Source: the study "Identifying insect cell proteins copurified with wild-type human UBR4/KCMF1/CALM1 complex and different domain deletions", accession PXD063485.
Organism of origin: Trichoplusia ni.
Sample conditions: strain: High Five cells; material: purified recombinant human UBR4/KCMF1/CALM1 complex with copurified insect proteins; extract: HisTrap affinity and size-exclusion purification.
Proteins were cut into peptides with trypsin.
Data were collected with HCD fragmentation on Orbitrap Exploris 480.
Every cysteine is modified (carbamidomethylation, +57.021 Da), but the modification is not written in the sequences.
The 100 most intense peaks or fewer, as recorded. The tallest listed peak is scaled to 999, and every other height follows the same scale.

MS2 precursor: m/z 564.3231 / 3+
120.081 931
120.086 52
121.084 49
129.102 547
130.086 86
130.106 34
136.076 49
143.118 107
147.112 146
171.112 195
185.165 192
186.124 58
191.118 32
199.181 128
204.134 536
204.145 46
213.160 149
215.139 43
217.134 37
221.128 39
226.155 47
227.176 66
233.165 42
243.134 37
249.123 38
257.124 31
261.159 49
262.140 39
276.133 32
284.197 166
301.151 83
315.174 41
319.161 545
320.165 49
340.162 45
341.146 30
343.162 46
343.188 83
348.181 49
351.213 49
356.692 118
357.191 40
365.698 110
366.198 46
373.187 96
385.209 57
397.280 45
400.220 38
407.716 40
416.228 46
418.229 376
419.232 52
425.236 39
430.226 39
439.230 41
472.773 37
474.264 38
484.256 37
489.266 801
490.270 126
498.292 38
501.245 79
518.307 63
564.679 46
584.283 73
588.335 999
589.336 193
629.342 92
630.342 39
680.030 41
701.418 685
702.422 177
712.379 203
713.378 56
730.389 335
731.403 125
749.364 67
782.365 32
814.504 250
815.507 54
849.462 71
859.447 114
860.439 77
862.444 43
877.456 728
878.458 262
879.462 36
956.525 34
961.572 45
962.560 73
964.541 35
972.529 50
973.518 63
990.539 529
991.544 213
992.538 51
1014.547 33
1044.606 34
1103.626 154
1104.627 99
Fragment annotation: 147.112 y1, 204.134 y2, 319.161 y3, 418.229 y4, 489.266 y5, 588.335 y6, 701.418 y7, 351.213 y7²⁺, 814.504 y8, 961.572 y9, 226.155 b2, 629.342 b5, 315.174 b5²⁺, 730.389 b6, 365.698 b6²⁺, 877.456 b7, 439.230 b7²⁺, 990.539 b8, 1103.626 b9, 129.102 y1-H2O, 130.086 y1-NH3, 186.124 y2-H2O, 301.151 y3-H2O, 400.220 y4-H2O, 472.773 y9-NH3²⁺, 1044.606 y10-H2O, 484.256 b4-NH3, 712.379 b6-H2O, 356.692 b6-H2O²⁺, 859.447 b7-H2O, 430.226 b7-H2O²⁺, 972.529 b8-H2O, 973.518 b8-NH3, 849.462 a7, 143.118 internal-VA-CO, 171.112 internal-VA, 185.165 internal-IV-CO, 199.181 internal-II-CO, 213.160 internal-IV, 221.128 internal-TF-CO, 227.176 internal-II, 233.165 internal-FI-CO, 249.123 internal-TF, 257.124 internal-QQ, 261.159 internal-FI, 276.133 internal-FQ, 284.197 internal-IVA, 343.162 internal-AVDG, 373.187 internal-PFQ, 385.209 internal-VAVD, 397.280 internal-IIVA, 501.245 internal-PFQQ, 749.364 internal-PFQQTF, 120.081 F immonium, 121.084 F immonium 13C, 130.106 y1-H2O 13C, 320.165 y3 13C, 357.191 b6-H2O²⁺ 13C, 366.198 b6²⁺ 13C, 419.232 y4 13C, 490.270 y5 13C, 589.336 y6 13C, 630.342 b5 13C, 702.422 y7 13C, 713.378 b6-H2O 13C, 815.507 y8 13C, 878.458 b7 13C, 879.462 b7 13C2, 991.544 b8 13C, 1104.627 b9 13C
Candidate: KPFQQTFIIVAVDGK [99%]
Mods: none
Theoretical neutral mass: 1689.9454 Da
Precursor mass error: +1.2 ppm
Explained intensity: 89%
Protein match: NTF2-related export protein (LOC113498689, A0A7E5W2T7)
Observed mass: 1689.947 Da
Residues the ladder does not order: K1-P2, F3-Q5